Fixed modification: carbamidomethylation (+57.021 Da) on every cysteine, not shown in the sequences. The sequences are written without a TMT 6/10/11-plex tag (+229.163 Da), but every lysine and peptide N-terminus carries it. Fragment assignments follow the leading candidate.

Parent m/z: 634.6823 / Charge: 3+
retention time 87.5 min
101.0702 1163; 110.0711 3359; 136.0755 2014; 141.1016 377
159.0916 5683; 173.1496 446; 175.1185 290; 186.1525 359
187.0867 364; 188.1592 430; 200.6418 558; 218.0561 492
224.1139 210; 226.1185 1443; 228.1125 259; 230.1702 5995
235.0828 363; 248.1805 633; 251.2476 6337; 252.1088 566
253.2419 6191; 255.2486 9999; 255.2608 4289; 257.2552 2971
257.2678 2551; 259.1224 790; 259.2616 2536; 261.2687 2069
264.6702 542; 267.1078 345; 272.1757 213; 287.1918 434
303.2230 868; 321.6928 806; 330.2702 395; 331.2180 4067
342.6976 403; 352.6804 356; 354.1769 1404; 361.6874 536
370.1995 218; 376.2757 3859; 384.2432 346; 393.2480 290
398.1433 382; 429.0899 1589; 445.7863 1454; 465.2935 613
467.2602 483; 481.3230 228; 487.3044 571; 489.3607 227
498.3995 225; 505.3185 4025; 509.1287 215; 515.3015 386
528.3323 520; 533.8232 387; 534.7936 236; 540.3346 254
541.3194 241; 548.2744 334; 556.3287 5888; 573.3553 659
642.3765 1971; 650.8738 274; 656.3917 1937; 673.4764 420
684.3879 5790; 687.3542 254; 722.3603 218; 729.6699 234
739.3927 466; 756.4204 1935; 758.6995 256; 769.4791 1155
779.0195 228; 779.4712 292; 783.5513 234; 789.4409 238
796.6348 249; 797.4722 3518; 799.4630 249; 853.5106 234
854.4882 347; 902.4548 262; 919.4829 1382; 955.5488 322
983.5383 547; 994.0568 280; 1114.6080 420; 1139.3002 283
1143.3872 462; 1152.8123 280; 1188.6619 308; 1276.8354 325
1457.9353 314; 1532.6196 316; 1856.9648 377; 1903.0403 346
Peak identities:
376.28	y1
505.32	y2
642.38	y3
321.69	y3 2+
756.42	y4
919.48	y5
331.22	b1
556.33	b3
684.39	b4
797.47	b5
487.30	y2-H2O
739.39	y4-NH3
370.20	y4-NH3 2+
902.45	y5-NH3
303.22	a1
528.33	a3
656.39	a4
769.48	a5
354.18	int PQQ
467.26	int PQQL
101.07	immonium Q
110.07	immonium H
136.08	immonium Y
159.09	immonium W
230.17	cleaved tag
Leading candidate: TPQQLWYNHEK
Probability: 0.99
Also possible: none
PTMs: only the fixed ones
Intensity explained: 48%
Measured neutral mass: 1901.025 Da

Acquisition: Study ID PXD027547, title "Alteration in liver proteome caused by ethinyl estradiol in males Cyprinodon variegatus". Organism(s): Cyprinodon variegatus. Sample conditions: run type: fraction series; material: liver; sex: male; TMT mix: 5 ethinyl estradiol 100 ng/L pools and 5 solvent control (DMSO) pools; time: 7 days exposure. For digestion, trypsin was used. The measurements were made on LTQ Orbitrap Elite.